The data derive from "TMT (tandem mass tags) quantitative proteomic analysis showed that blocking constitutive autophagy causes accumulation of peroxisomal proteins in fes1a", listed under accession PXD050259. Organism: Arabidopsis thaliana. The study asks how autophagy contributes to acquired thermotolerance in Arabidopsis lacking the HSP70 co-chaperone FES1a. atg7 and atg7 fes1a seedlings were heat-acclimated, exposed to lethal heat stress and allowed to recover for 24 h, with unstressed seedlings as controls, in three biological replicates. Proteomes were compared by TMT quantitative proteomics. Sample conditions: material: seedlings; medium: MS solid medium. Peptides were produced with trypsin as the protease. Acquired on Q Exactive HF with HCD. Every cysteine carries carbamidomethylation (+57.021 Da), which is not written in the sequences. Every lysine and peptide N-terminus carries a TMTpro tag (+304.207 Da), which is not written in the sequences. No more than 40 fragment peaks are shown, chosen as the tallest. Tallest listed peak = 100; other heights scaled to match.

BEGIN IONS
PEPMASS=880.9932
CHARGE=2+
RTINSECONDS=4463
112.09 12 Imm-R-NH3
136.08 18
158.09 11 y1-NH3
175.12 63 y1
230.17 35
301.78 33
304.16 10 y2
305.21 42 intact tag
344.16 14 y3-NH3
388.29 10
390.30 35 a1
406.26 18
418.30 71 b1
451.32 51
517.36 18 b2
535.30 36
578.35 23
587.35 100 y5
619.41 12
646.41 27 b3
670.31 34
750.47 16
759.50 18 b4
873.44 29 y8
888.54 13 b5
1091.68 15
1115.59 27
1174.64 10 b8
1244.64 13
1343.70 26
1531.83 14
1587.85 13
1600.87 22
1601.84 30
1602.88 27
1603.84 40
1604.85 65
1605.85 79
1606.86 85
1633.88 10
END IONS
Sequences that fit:
1. IVELENGDLIGER, probability 99%
Monoisotopic mass: 1759.9641 Da | Error: +4.4 ppm | Bonds covered: 8 of 12 | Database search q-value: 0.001 | Source protein: Beta-glucosidase 42 (BGLU42, Q9FIW4) | Observed mass: 1759.972 Da | Stretches of unproven order: N6-D8, L9-G11